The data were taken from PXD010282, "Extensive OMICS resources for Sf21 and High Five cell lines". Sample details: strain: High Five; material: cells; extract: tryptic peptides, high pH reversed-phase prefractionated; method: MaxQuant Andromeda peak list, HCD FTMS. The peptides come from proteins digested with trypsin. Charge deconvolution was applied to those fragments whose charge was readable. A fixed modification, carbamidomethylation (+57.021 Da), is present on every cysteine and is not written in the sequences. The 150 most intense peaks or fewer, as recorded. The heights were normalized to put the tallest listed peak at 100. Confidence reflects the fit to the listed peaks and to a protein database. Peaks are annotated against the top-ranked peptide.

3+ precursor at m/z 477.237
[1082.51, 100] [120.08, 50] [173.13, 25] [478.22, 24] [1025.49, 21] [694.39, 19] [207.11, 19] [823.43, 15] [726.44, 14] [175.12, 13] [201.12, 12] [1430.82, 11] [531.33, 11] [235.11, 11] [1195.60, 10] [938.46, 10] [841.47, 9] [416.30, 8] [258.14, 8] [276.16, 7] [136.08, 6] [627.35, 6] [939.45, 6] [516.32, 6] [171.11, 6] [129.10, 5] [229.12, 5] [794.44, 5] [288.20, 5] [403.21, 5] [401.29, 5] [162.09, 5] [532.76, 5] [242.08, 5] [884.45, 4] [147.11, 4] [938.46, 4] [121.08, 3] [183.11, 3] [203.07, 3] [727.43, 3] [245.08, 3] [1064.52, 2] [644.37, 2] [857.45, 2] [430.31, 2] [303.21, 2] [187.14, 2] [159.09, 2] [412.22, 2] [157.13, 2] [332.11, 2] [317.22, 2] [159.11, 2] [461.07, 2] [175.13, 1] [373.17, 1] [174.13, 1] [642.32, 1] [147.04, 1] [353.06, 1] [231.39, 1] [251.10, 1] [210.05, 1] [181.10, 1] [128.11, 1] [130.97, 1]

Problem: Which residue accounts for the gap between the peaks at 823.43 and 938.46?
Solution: Gap: 115.03 | Match: aspartate (D) | Residue mass: 115.03

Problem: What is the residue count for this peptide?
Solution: 12 residues long.

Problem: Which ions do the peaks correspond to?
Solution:
immonium F	120.08
immonium F isotope	121.08
immonium Y	136.08
internal IG	171.11
internal SI-CO	173.13
internal SI-CO isotope	174.13
y(1)	175.12
internal SI-H2O	183.11
internal SI	201.12
internal SD	203.07
a(2)	207.11
internal DL	229.12
b(2)	235.11
internal DE	245.08
internal SIG	258.14
y(2)	303.21
internal SDE	332.11
y(6)-H2O++	403.21
y(6)++	412.22
y(3)	416.30
y(4)	531.33
y(9)-H2O++	532.76
y(5)	694.39
y(6)	823.43
y(7)	938.46
y(8)	1025.49
y(9)	1082.51
y(10)	1195.60

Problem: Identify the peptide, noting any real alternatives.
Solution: FSIGSDEYDLKR
How sure: confident, 99%